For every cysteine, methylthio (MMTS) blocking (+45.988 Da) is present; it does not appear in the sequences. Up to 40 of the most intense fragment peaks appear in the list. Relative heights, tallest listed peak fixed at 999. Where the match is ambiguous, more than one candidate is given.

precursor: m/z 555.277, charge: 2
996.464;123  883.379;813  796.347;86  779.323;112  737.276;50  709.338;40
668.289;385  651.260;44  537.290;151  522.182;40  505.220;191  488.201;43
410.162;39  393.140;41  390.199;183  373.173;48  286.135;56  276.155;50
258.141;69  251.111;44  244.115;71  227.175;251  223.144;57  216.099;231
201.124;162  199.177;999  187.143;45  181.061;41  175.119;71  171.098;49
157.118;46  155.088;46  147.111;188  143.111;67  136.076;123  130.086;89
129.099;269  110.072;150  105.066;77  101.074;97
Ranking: {"LLSQYDNEK": "firm"}
Modifications: none
Bond coverage: 8 of 8
Neutral mass: 1108.539 Da
Assignments:
mz,ion
130.09,y1-NH3
136.08,imm. Y
147.11,y1
201.12,internal LS
216.10,internal SQ
227.18,b2
276.16,y2
373.17,y3-NH3
390.20,y3
393.14,internal YDN
488.20,y4-NH3
505.22,y4
522.18,internal YDNE
651.26,y5-NH3
668.29,y5
779.32,y6-NH3
796.35,y6
883.38,y7
996.46,y8

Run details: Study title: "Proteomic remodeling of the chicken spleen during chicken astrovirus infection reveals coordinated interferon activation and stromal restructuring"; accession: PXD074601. Sample: Gallus gallus. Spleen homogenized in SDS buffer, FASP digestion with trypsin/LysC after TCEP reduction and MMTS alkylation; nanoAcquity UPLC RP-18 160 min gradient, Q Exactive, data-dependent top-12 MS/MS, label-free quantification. The sample: strain: specific-pathogen-free White Leghorn; material: spleen; time: 4 days post-infection. The proteins had been digested by trypsin. Instrument used: Q Exactive.